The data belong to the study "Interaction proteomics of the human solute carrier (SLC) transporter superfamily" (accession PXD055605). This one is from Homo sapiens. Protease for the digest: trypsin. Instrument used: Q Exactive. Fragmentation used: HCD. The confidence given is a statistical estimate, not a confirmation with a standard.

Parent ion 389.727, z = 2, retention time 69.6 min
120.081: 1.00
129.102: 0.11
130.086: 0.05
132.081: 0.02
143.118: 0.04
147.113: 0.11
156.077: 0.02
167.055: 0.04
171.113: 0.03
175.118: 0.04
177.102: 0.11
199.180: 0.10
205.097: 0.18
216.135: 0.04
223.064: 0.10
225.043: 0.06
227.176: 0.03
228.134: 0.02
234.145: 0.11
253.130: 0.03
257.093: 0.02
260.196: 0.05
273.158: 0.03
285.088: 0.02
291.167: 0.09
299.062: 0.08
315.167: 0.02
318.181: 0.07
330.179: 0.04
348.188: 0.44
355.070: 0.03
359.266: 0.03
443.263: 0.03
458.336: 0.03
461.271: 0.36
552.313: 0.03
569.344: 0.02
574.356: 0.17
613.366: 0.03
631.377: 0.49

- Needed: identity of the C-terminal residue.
  It is lysine (K).

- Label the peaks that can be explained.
  120.081: Imm-F, 129.102: y1-H2O, 130.086: y1-NH3, 143.118: int(GL-CO), 147.113: y1, 171.113: int(GL), 177.102: a2, 199.180: int(LL-CO), 205.097: b2, 216.135: y2-H2O, 227.176: int(LL), 228.134: int(LGG), 234.145: y2, 273.158: y3-H2O, 291.167: y3, 315.167: int(LGGS), 318.181: b3, 330.179: y4-H2O, 348.188: y4, 443.263: y5-H2O, 461.271: y5, 574.356: y6, 613.366: y7-H2O, 631.377: y7

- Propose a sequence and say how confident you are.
  FGLLGGSK - 99%